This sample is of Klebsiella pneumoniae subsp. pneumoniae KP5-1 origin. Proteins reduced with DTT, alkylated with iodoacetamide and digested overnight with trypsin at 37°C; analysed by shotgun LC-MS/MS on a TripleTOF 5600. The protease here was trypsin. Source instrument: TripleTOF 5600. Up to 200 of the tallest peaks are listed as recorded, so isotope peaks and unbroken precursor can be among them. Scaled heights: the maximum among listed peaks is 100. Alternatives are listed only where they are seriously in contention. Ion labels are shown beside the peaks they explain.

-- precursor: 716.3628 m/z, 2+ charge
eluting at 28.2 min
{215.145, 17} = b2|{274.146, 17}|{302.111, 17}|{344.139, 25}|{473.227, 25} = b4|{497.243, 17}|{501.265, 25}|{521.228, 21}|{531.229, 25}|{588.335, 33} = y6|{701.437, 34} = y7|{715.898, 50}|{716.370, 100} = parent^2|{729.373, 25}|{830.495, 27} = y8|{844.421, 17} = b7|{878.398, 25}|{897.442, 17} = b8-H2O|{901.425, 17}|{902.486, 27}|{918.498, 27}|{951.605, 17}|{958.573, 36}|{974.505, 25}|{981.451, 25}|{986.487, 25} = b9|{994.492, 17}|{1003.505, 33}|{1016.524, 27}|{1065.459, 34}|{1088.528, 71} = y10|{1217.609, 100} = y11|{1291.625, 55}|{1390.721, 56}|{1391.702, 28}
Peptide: TLEEEEIAATVAR
Confidence in the match: 0.99
Lower-ranked matches: nothing close
Modifications: none; Theoretical neutral mass: 1430.7253 Da; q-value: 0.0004; Observed mass: 1430.711 Da; Residues whose order the peaks leave open: T1-L2, T10-R13